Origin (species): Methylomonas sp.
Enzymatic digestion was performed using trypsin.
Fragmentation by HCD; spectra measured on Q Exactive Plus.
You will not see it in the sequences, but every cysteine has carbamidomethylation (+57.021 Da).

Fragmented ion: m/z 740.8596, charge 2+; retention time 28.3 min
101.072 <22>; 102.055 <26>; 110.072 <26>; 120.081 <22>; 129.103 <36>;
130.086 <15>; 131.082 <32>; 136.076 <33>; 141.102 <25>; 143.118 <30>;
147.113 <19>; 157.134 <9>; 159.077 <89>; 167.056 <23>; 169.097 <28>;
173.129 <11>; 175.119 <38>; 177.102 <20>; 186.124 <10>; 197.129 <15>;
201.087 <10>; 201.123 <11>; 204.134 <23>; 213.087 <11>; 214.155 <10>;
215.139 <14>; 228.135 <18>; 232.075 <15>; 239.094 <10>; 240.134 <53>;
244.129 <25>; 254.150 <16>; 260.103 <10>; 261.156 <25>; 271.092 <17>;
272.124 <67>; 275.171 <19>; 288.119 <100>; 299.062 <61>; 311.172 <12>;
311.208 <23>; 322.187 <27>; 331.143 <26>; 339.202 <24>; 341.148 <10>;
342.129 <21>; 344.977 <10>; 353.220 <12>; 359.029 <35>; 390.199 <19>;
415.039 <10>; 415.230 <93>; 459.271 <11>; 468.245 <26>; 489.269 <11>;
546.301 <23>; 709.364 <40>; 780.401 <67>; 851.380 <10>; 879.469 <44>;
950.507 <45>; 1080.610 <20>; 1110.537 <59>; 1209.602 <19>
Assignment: DGVVCAVAYSGINR
Match probability: 0.90
Share of listed intensity explained: 29% | Precursor neutral mass: 1479.705 Da
Fragment annotation:
136.076: Imm-Y
175.119: y1
244.129: a3
272.124: b3
331.143: internal VCA
459.271: y4
546.301: y5
709.364: y6
780.401: y7
879.469: y8
950.507: y9
1110.537: y10
1209.602: y11